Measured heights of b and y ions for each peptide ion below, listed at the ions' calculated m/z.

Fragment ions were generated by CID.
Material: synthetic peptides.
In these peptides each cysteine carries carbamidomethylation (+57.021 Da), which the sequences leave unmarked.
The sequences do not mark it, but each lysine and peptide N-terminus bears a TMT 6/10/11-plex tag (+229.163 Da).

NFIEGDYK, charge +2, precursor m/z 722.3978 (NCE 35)
- 344.213[100] [b1]
- 376.276[60] [y1]
- 491.282[210] [b2]
- 539.339[999] [y2]
- 604.366[200] [b3]
- 654.366[30] [y3]
- 711.387[230] [y4]
- 733.408[190] [b4]
- 790.430[30] [b5]
- 840.430[220] [y5]
- 905.457[879] [b6]
- 953.514[170] [y6]
- 1068.520[50] [b7]
- 1100.583[120] [y7]

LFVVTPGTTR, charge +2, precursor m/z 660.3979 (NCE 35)
- 276.167[20] [y2]
- 316.672[30] [y6(2+)]
- 343.254[519] [b1]
- 434.236[20] [y4]
- 489.274[30] [y9(2+)]
- 490.323[490] [b2]
- 531.289[290] [y5]
- 589.391[559] [b3]
- 632.336[260] [y6]
- 688.460[430] [b4]
- 731.405[490] [y7]
- 789.507[619] [b5]
- 830.473[460] [y8]
- 943.581[60] [b7]
- 977.541[999] [y9]
- 1044.629[40] [b8]
- 1145.677[50] [b9]

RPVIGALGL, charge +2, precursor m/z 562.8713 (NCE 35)
- 189.123[60] [y2]
- 302.207[40] [y3]
- 348.242[50] [b4(2+)]
- 376.753[150] [b5(2+)]
- 386.271[110] [b1]
- 412.271[699] [b6(2+)]
- 468.813[999] [b7(2+)]
- 483.324[110] [b2]
- 497.324[899] [b8(2+)]
- 543.350[10] [y6]
- 582.393[50] [b3]
- 695.477[80] [b4]
- 739.471[50] [y8]
- 752.498[80] [b5]
- 823.535[390] [b6]
- 936.619[160] [b7]
- 993.641[70] [b8]

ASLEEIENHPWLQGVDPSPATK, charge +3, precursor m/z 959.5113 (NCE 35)
- 376.276[31] [y1]
- 477.323[31] [y2]
- 501.323[10] [b3]
- 626.822[62] [b9(2+)]
- 630.366[31] [b4]
- 645.413[144] [y4]
- 671.382[10] [y11(2+)]
- 732.445[31] [y5]
- 759.409[82] [b5]
- 768.388[62] [b11(2+)]
- 812.948[103] [y13(2+)]
- 829.498[999] [y6]
- 872.493[62] [b6]
- 881.478[51] [y14(2+)]
- 917.470[72] [b14(2+)]
- 938.499[51] [y15(2+)]
- 944.525[206] [y7]
- 1001.535[93] [b7]
- 1003.021[51] [y16(2+)]
- 1043.593[31] [y8]
- 1100.615[144] [y9]
- 1115.578[124] [b8]
- 1116.560[93] [b18(2+)]
- 1228.673[51] [y10]
- 1252.637[258] [b9]
- 1341.758[41] [y11]
- 1527.837[10] [y12]
- 1624.890[41] [y13]

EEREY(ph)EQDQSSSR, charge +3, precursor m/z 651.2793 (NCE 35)
- 262.151[10] [y2]
- 322.682[60] [b3(2+)]
- 349.183[40] [y3]
- 359.213[60] [b1]
- 387.203[60] [b4(2+)]
- 404.183[10] [y7(2+)]
- 436.215[60] [y4]
- 468.704[40] [y8(2+)]
- 488.255[70] [b2]
- 508.718[50] [b5(2+)]
- 564.274[509] [y5]
- 573.239[200] [b6(2+)]
- 637.269[170] [b7(2+)]
- 644.357[40] [b3]
- 654.741[50] [y10(2+)]
- 679.301[80] [y6]
- 694.782[999] [b8(2+)]
- 732.791[80] [y11(2+)]
- 758.811[110] [b9(2+)]
- 773.399[20] [b4]
- 797.312[50] [y12(2+)]
- 802.327[60] [b10(2+)]
- 807.359[80] [y7]
- 845.843[20] [b11(2+)]
- 889.359[60] [b12(2+)]
- 936.402[20] [y8]
- 1145.471[10] [b6]
- 1179.431[20] [y9]
- 1308.474[20] [y10]

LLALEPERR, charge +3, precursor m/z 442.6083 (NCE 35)
- 166.114[340] [y2(2+)]
- 175.119[130] [y1]
- 230.635[30] [y3(2+)]
- 279.161[999] [y4(2+)]
- 331.220[40] [y2]
- 343.254[60] [b1]
- 400.225[50] [y6(2+)]
- 456.338[70] [b2]
- 460.263[20] [y3]
- 492.285[50] [y8(2+)]
- 527.375[330] [b3]
- 557.315[190] [y4]
- 576.353[170] [b8(2+)]
- 640.460[260] [b4]
- 686.358[10] [y5]
- 769.502[340] [b5]
- 995.597[110] [b7]

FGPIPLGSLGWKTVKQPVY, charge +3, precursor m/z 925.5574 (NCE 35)
- 377.239[209] [b1]
- 378.202[70] [y3]
- 432.263[46] [y5(2+)]
- 434.260[116] [b2]
- 506.261[46] [y4]
- 531.313[46] [b3]
- 644.397[488] [b4]
- 710.950[70] [y8(2+)]
- 741.450[93] [b5]
- 803.990[116] [y9(2+)]
- 832.500[418] [y10(2+)]
- 854.534[116] [b6]
- 856.519[581] [b12(2+)]
- 863.519[279] [y5]
- 889.042[139] [y11(2+)]
- 907.042[256] [b13(2+)]
- 911.555[139] [b7]
- 932.558[23] [y12(2+)]
- 956.577[116] [b14(2+)]
- 961.069[163] [y13(2+)]
- 962.587[139] [y6]
- 998.587[70] [b8]
- 1017.611[23] [y14(2+)]
- 1063.635[232] [y7]
- 1066.138[999] [y15(2+)]
- 1111.671[139] [b9]
- 1122.680[209] [y16(2+)]
- 1135.206[349] [b15(2+)]
- 1168.693[139] [b10]
- 1171.206[186] [y17(2+)]
- 1199.717[534] [y18(2+)]
- 1354.772[46] [b11]
- 1420.893[70] [y8]
- 1663.994[46] [y10]

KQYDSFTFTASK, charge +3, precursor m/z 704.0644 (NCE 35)
- 294.218[10] [b1(2+)]
- 358.247[30] [b2(2+)]
- 376.276[90] [y1]
- 439.779[40] [b3(2+)]
- 463.308[280] [y2]
- 497.292[999] [b4(2+)]
- 534.345[280] [y3]
- 540.808[180] [b5(2+)]
- 587.428[30] [b1]
- 614.342[290] [b6(2+)]
- 635.393[340] [y4]
- 664.866[280] [b7(2+)]
- 715.487[30] [b2]
- 738.400[190] [b8(2+)]
- 782.461[250] [y5]
- 788.924[180] [b9(2+)]
- 824.443[170] [b10(2+)]
- 867.959[60] [b11(2+)]
- 883.509[150] [y6]
- 993.577[40] [b4]
- 1030.577[30] [y7]
- 1080.609[10] [b5]
- 1117.609[200] [y8]
- 1227.677[20] [b6]
- 1232.636[20] [y9]
- 1328.725[10] [b7]

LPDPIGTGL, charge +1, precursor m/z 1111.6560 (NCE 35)
- 343.254[80] [b1]
- 440.307[10] [b2]
- 555.334[999] [b3]
- 557.329[150] [y6]
- 652.387[20] [b4]
- 765.471[160] [b5]
- 769.409[270] [y8]
- 822.492[50] [b6]
- 923.540[80] [b7]
- 980.561[60] [b8]

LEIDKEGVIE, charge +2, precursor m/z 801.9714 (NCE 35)
- 343.254[60] [b1]
- 472.297[110] [b2]
- 529.337[50] [b5(2+)]
- 585.381[40] [b3]
- 593.858[190] [b6(2+)]
- 622.369[410] [b7(2+)]
- 671.903[999] [b8(2+)]
- 700.408[420] [b4]
- 728.445[869] [b9(2+)]
- 903.535[330] [y6]
- 1018.562[60] [y7]
- 1131.646[70] [y8]
- 1186.708[20] [b6]
- 1243.730[20] [b7]
- 1260.688[60] [y9]
- 1342.798[10] [b8]

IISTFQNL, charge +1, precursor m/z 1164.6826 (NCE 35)
- 343.254[350] [b1]
- 456.338[919] [b2]
- 521.272[40] [y4]
- 543.370[669] [b3]
- 622.320[60] [y5]
- 644.418[779] [b4]
- 709.352[30] [y6]
- 791.486[729] [b5]
- 822.436[150] [y7]
- 919.545[999] [b6]
- 1033.588[749] [b7]

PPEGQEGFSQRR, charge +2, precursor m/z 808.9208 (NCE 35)
- 327.223[20] [b1]
- 331.220[20] [y2]
- 424.276[20] [b2]
- 440.225[10] [y7(2+)]
- 459.279[10] [y3]
- 532.765[100] [y9(2+)]
- 546.311[20] [y4]
- 553.318[769] [b3]
- 597.286[10] [y10(2+)]
- 610.340[70] [b4]
- 645.813[30] [y11(2+)]
- 693.379[40] [y5]
- 721.865[739] [b11(2+)]
- 738.398[170] [b5]
- 750.401[460] [y6]
- 867.441[769] [b6]
- 879.443[20] [y7]
- 924.462[70] [b7]
- 1064.523[440] [y9]
- 1071.531[120] [b8]
- 1158.563[60] [b9]
- 1286.621[150] [b10]
- 1290.619[30] [y11]
- 1442.723[999] [b11]